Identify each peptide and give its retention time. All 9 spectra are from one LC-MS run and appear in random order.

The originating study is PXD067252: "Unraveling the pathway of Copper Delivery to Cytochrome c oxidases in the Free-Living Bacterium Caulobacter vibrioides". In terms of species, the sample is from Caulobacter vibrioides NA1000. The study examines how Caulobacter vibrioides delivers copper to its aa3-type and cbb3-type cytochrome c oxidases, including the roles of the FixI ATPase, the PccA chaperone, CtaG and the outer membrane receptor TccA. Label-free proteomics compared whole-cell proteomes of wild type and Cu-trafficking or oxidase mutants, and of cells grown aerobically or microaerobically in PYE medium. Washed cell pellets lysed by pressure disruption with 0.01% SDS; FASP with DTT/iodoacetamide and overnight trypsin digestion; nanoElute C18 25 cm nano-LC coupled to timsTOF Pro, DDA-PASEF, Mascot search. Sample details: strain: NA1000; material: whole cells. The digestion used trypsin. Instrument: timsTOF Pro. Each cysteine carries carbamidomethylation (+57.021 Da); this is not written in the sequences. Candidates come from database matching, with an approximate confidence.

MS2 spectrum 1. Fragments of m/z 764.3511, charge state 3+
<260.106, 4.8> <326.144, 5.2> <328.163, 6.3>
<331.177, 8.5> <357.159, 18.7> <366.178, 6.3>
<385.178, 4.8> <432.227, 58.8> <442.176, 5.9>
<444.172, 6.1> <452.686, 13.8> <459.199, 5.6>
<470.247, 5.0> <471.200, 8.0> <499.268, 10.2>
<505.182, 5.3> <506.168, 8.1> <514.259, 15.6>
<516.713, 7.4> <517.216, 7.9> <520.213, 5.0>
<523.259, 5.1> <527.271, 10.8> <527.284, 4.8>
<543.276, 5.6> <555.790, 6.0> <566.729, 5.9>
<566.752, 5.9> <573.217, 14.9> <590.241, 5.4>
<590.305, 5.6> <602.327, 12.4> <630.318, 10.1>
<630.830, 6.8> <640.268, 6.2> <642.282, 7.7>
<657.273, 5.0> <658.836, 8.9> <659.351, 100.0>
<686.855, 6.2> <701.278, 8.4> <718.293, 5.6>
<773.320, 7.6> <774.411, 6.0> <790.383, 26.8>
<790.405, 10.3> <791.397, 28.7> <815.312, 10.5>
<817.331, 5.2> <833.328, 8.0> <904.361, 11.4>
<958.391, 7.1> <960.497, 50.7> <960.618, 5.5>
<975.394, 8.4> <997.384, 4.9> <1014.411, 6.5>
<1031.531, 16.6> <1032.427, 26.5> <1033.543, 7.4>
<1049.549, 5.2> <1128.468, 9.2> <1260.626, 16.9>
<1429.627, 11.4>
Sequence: QAQMMQDAAGPMAGLMGGLPGMK (very high)
Marked peaks: 659.351 [y7], 432.227 [y4], 960.497 [y10], 1032.427 [b10], 357.159 [int. AGPM], 1031.531 [y11], 573.217 [b5-NH3], 602.327 [y6], 904.361 [b8], 815.312 [b7-H2O], 790.405 [y8], 630.318 [y13++], 658.836 [y14++], 701.278 [b6-NH3], 975.394 [b9], 506.168 [int. MMQD], 833.328 [b7], 958.391 [b9-NH3], 1014.411 [b10-H2O], 328.163 [b3], 442.176 [b4-NH3], 459.199 [b4], 718.293 [b6], 590.241 [b5], 260.106 [int. QM]
RT: 44.7 min

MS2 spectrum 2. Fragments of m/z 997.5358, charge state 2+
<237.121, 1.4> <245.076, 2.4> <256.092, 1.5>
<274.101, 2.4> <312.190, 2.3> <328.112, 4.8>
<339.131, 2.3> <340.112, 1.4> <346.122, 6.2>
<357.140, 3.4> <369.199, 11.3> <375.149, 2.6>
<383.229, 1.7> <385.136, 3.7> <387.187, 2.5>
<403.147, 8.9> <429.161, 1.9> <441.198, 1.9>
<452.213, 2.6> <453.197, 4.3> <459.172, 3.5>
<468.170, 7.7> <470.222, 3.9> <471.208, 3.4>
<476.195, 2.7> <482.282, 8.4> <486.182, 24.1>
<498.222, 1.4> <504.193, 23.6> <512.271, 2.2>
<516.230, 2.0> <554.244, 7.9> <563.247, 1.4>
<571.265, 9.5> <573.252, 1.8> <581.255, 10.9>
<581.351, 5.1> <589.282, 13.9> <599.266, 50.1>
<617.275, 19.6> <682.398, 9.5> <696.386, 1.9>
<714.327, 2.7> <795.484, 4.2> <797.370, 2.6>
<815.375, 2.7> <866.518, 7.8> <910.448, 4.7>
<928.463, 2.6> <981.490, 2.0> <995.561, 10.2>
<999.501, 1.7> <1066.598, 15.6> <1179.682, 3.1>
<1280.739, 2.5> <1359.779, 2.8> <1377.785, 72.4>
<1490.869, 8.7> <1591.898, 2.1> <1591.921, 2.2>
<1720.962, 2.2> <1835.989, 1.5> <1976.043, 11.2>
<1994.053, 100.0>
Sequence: GTDETIPTLAEALTVIGHR (very high)
Marked peaks: 1994.053 [parent], 1377.785 [y13], 599.266 [b6-H2O], 486.182 [b5-H2O], 504.193 [b5], 617.275 [b6], 1066.598 [y10], 589.282 [a6], 369.199 [y3], 995.561 [y9], 682.398 [y6], 403.147 [b4], 1490.869 [y14], 482.282 [y4], 866.518 [y8], 346.122 [int. TDE], 581.351 [y5], 328.112 [int. TDE-H2O], 910.448 [b9-H2O], 795.484 [y7], 385.136 [b4-H2O], 1179.682 [y11], 1359.779 [y13-H2O], 815.375 [b8], 714.327 [b7], 476.195 [a5], 375.149 [a4], 797.370 [b8-H2O], 928.463 [b9], 1280.739 [y12], 274.101 [b3], 245.076 [int. DE], 312.190 [int. TIP], 1591.921 [y15], 1720.962 [y16], 512.271 [int. PTLAE], 981.490 [b10-H2O], 999.501 [b10], 383.229 [int. PTLA], 1835.989 [y17], 256.092 [b3-H2O]
RT: 45.7 min

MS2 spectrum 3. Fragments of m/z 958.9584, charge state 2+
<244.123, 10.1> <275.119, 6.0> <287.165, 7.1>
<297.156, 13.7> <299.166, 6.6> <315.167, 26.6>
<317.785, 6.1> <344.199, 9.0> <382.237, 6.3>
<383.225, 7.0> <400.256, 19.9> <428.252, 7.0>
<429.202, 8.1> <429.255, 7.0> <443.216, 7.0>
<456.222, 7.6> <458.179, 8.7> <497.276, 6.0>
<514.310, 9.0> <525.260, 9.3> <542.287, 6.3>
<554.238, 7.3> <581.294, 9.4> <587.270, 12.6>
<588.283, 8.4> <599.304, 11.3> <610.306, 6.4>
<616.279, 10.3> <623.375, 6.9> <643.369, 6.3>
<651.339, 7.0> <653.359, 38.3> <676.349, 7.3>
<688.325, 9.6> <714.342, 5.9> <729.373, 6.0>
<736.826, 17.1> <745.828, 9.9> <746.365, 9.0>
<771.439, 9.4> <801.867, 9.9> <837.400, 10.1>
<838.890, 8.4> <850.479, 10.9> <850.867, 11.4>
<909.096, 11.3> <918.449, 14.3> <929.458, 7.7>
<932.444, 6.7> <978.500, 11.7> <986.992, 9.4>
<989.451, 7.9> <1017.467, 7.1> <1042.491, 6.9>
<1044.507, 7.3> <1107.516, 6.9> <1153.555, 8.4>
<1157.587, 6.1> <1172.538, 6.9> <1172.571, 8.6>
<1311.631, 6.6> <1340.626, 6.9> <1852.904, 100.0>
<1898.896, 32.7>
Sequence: SGVAINGFEGGQM[Oxidation]PLHMR (very high)
Marked peaks: 653.359 [y5], 315.167 [b4], 400.256 [a5], 736.826 [y13-NH3++], 297.156 [b4-H2O], 599.304 [b7], 837.400 [y15++], 801.867 [y14++], 688.325 [y12++], 581.294 [b7-H2O], 525.260 [b6-NH3], 989.451 [b11], 428.252 [b5], 443.216 [y3], 1042.491 [y9], 932.444 [b10], 1311.631 [y12-CH4SO], 542.287 [b6]
RT: 33.8 min

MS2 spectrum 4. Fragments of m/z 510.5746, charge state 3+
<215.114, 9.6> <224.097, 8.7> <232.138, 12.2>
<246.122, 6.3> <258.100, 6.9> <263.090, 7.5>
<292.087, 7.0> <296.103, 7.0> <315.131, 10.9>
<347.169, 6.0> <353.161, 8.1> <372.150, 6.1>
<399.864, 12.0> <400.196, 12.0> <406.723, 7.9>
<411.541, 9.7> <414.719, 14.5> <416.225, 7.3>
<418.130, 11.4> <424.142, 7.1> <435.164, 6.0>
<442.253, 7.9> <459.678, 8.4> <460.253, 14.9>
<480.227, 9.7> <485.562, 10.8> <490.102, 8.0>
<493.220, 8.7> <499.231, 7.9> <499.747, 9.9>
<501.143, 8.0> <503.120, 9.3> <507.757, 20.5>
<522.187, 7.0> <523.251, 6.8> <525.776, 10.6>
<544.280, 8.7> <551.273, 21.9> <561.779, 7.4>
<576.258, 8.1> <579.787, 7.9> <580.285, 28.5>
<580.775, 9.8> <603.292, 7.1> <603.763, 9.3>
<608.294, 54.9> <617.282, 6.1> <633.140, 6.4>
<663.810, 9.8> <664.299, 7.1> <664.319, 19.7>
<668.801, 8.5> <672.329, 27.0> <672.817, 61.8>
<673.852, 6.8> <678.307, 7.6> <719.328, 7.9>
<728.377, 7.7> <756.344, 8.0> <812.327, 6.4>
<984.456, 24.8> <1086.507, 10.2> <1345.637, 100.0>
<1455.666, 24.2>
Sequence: GQEGGSWRPDLDGR (very high)
Marked peaks: 672.817 [y12++], 608.294 [y11++], 672.329 [y6], 1455.666 [y13-NH3], 551.273 [y9++], 507.757 [y8++], 460.253 [y4], 414.719 [y7++], 232.138 [y2], 315.131 [b3], 663.810 [y12-H2O++], 215.114 [y2-NH3], 579.787 [y10++], 678.307 [b13++], 664.299 [y12-NH3++], 372.150 [b4], 347.169 [y3]
RT: 25.9 min

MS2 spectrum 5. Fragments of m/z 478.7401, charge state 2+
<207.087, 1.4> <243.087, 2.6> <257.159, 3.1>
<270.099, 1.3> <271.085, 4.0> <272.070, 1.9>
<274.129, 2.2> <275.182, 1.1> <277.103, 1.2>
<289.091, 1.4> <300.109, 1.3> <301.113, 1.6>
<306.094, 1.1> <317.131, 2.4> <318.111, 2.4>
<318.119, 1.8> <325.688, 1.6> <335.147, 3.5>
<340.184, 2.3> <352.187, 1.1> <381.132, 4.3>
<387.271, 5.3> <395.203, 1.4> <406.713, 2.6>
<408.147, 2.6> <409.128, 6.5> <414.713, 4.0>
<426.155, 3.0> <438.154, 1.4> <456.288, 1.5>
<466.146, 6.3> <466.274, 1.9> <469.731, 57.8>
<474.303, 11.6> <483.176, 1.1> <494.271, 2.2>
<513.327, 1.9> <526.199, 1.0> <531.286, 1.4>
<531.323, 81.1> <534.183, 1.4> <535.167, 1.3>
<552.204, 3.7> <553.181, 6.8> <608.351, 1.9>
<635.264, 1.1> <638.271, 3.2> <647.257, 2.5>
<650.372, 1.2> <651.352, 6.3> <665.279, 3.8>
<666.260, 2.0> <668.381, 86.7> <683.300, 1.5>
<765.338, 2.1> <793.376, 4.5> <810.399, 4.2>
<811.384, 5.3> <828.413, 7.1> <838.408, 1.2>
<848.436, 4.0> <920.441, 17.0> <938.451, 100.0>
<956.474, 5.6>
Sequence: QCHGSLVR (very high)
Marked peaks: 668.381 [y6], 531.323 [y5], 469.731 [parent-H2O++], 474.303 [y4], 828.413 [y7], 553.181 [b5-NH3], 409.128 [b3-NH3], 466.146 [b4-NH3], 651.352 [y6-NH3], 956.474 [parent], 811.384 [y7-NH3], 387.271 [y3], 810.399 [y7-H2O], 414.713 [y7++], 271.085 [b2-H2O], 665.279 [b6-H2O], 257.159 [y2-NH3], 426.155 [b3], 408.147 [b3-H2O], 765.338 [b7-NH3], 666.260 [b6-NH3], 272.070 [b2-NH3], 325.688 [y6-H2O++], 456.288 [y4-H2O], 395.203 [int. HGSL], 650.372 [y6-H2O], 483.176 [b4]
RT: 12.4 min

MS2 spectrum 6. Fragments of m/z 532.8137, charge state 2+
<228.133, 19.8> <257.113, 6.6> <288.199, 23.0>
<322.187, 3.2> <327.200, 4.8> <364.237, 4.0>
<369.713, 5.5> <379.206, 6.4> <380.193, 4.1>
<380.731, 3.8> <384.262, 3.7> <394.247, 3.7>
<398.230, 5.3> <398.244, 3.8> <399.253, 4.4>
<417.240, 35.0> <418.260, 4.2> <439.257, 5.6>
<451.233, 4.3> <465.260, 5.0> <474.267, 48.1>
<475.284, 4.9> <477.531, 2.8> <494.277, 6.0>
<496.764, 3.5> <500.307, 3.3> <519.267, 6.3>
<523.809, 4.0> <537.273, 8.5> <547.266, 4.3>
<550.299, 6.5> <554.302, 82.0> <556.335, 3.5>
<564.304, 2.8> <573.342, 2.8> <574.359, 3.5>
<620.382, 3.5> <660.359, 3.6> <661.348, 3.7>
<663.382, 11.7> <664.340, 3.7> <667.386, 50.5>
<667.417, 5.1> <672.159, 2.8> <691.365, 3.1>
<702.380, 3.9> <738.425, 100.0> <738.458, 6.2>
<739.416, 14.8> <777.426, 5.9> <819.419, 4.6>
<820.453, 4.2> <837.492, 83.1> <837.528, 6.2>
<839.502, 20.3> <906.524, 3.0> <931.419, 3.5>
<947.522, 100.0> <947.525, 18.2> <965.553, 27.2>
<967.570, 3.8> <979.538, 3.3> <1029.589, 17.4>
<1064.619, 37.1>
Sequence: VQVALHELR (very high)
Marked peaks: 738.425 [y6], 837.492 [y7], 554.302 [y4], 667.386 [y5], 474.267 [y8-H2O++], 1064.619 [parent], 417.240 [y3], 965.553 [y8], 288.199 [y2], 228.133 [b2], 947.525 [y8-H2O], 537.273 [y4-NH3], 777.426 [b7], 369.713 [y6++], 327.200 [b3], 820.453 [y7-NH3], 380.193 [int. LHE], 523.809 [parent-H2O++], 398.244 [b4], 322.187 [int. ALH]
RT: 25.7 min

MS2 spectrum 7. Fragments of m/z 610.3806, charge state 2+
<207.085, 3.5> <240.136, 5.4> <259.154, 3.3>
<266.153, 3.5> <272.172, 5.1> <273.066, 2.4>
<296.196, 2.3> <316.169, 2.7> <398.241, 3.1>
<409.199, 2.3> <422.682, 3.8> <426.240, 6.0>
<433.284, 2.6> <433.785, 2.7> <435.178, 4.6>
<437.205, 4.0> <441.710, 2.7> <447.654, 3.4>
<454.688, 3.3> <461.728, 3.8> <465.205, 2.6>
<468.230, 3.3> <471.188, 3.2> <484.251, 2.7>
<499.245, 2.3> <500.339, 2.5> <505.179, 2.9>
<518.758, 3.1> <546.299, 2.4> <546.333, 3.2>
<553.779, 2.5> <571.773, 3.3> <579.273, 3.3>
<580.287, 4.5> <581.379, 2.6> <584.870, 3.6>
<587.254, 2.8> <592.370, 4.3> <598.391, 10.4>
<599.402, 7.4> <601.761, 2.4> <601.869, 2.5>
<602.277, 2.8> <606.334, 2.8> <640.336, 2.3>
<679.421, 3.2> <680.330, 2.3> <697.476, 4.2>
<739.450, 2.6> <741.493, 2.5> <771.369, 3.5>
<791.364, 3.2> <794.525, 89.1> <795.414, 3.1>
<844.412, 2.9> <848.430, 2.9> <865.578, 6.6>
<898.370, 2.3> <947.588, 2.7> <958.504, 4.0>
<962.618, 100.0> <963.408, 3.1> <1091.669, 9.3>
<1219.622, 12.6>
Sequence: KEPAPVVVKPR (very high)
Marked peaks: 962.618 [y9], 794.525 [y7], 1091.669 [y10], 865.578 [y8], 426.240 [b4], 240.136 [b2-H2O], 272.172 [y2], 697.476 [y6], 266.153 [int. PAP], 546.333 [y10++], 398.241 [a4], 433.785 [y8++ isotope], 433.284 [y8++], 581.379 [y5-NH3], 601.869 [parent-NH3++], 296.196 [int. PVV]
RT: 18.1 min

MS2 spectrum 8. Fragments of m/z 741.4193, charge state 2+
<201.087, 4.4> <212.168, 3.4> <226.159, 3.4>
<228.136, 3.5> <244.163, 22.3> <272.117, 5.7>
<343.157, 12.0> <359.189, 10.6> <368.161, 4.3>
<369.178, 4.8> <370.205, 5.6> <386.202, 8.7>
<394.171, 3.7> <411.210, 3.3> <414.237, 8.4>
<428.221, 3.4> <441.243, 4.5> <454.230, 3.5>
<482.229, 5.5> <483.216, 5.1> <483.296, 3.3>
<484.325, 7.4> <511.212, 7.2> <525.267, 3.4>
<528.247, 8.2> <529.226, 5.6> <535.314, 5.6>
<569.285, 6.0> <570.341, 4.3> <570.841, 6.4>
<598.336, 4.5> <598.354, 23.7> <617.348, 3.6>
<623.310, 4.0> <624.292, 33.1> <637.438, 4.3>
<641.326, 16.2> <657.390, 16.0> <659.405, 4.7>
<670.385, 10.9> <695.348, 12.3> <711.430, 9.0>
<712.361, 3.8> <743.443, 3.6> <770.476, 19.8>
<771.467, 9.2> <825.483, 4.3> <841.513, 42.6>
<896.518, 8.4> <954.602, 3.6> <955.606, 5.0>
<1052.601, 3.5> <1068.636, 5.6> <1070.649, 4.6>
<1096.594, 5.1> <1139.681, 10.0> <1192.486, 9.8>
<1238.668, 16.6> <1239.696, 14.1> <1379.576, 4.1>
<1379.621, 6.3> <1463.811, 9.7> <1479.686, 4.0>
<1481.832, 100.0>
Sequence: AAAEANLALGKLDPK (very high)
Marked peaks: 1481.832 [parent], 841.513 [y8], 624.292 [b7-NH3], 244.163 [y2], 770.476 [y7], 1238.668 [b13], 641.326 [b7], 657.390 [y6], 695.348 [b8-NH3], 343.157 [b4], 670.385 [y13++], 359.189 [y3], 1139.681 [y11], 414.237 [int. GKLD], 528.247 [b6], 511.212 [b6-NH3], 370.205 [int. ANLA], 1068.636 [y10], 201.087 [int. AE], 570.341 [y11++], 623.310 [b7-H2O], 712.361 [b8], 954.602 [y9], 228.136 [int. NL]
RT: 31.7 min

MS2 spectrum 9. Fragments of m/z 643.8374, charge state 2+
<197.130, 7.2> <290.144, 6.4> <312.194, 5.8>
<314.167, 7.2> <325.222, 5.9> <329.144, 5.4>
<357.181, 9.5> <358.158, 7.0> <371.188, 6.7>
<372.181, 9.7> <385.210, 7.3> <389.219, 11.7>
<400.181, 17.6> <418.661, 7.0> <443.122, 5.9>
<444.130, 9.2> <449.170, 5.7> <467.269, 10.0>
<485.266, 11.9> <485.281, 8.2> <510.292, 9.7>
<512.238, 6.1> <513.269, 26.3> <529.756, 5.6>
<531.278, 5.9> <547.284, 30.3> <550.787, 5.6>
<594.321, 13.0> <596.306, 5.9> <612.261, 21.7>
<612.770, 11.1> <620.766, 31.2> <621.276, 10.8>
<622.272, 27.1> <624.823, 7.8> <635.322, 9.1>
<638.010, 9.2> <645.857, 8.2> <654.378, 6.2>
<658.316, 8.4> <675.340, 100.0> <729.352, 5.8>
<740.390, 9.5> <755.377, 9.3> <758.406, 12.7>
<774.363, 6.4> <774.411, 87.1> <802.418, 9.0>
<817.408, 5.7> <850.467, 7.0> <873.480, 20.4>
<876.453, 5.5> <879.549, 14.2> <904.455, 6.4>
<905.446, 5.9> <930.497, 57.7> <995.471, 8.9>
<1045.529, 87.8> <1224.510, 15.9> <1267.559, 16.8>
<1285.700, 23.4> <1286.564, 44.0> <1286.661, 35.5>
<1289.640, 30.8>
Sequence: GALDGVVQSAVDR (very high)
Marked peaks: 675.340 [y6], 1045.529 [y10], 774.411 [y7], 930.497 [y9], 547.284 [y5], 513.269 [b6], 873.480 [y8], 594.321 [b7-H2O], 389.219 [y3], 372.181 [y3-NH3], 357.181 [b4], 740.390 [b8], 635.322 [parent-NH3++], 658.316 [y6-NH3], 385.210 [int. LDGV], 290.144 [y2]
RT: 34.2 min